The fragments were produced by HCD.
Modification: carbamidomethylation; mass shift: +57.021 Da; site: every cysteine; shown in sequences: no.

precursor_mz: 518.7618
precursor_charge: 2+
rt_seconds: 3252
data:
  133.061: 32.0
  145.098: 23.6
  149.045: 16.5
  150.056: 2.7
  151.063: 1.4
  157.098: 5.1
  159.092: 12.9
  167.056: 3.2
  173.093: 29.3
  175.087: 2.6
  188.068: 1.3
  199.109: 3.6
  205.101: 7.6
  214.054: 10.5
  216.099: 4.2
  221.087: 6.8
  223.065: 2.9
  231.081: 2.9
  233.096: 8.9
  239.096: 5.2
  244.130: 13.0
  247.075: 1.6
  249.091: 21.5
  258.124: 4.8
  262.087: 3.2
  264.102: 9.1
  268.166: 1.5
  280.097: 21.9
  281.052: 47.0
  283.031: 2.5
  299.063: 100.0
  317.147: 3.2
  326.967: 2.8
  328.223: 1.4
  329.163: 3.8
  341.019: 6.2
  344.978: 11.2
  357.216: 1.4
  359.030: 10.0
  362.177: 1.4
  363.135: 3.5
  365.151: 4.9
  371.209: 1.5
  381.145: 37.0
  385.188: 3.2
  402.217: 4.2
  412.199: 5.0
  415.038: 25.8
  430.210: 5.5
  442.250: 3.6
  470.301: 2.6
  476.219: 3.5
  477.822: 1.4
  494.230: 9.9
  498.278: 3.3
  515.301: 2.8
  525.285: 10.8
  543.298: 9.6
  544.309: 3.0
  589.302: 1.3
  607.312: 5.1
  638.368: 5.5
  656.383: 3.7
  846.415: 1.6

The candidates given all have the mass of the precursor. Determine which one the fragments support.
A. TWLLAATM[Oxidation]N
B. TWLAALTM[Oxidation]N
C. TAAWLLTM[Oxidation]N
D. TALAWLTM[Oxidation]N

Answer: C
Per candidate, the matched b and y ions number 4 for A, 6 for B, 10 for C and 8 for D.

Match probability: 99%
Peak labels: 133.061 (y(1)), 145.098 (a(2)), 159.092 (W immonium), 173.093 (b(2)), 216.099 (y(2)-CH4SO), 244.130 (b(3)), 262.087 (y(2)-H2O), 280.097 (y(2)), 317.147 (y(3)-CH4SO), 328.223 (int LLT), 329.163 (int AAW), 362.177 (int LTM[Oxidation]), 363.135 (y(3)-H2O), 371.209 (int AWL), 381.145 (y(3)), 402.217 (a(4)), 412.199 (b(4)-H2O), 430.210 (b(4)), 442.250 (int AAWL), 476.219 (y(4)-H2O), 494.230 (y(4)), 515.301 (a(5)), 525.285 (b(5)-H2O), 543.298 (b(5)), 589.302 (y(5)-H2O), 607.312 (y(5)), 638.368 (b(6)-H2O), 656.383 (b(6)), 846.415 (y(7)-H2O)